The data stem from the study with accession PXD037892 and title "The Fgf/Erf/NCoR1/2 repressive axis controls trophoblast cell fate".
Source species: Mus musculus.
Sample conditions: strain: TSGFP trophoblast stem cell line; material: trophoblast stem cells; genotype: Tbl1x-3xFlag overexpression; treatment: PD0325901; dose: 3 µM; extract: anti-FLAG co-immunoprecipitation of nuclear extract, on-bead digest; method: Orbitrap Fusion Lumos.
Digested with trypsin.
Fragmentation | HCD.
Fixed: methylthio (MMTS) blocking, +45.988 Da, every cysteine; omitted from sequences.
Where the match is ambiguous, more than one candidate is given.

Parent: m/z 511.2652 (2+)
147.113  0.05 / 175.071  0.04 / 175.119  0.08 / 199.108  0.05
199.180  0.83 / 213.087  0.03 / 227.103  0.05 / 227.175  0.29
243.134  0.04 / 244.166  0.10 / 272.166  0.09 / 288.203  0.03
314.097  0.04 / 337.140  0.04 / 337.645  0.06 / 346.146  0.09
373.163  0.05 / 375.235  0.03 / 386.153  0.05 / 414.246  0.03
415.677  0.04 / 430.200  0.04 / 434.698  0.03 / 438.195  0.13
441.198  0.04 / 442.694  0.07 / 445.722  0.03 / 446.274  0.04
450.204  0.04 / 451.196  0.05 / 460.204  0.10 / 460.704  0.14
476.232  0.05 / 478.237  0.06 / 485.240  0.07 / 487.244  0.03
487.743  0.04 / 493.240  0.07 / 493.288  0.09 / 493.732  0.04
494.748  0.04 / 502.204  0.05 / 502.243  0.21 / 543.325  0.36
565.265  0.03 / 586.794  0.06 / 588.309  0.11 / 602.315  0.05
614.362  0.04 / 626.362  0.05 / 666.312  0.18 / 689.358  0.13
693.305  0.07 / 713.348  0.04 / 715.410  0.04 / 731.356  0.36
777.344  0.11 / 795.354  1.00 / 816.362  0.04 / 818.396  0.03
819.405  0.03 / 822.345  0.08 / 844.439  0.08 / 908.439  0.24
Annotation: [(147.113, "y1"), (244.166, "y2"), (565.265, "y5"), (666.312, "y6"), (795.354, "y7"), (908.439, "y8"), (227.175, "b2"), (602.315, "y6-CH4SO"), (731.356, "y7-CH4SO"), (777.344, "y7-H2O"), (844.439, "y8-CH4SO"), (445.722, "y8-H2O 2+"), (199.180, "a2"), (175.071, "internal SS"), (243.134, "internal IE")]
Sequence: IIETM(+15.99)SSPK (prob. 99%)
Modified residues: oxidation on M5 | Theoretical neutral mass: 1020.5161 Da | Precursor error: -0.3 ppm | Intensity explained: 51% | Bonds covered: 6 of 8 | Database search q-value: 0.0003 | Source protein: Kinesin-like protein KIF20B (Kif20b, Q80WE4)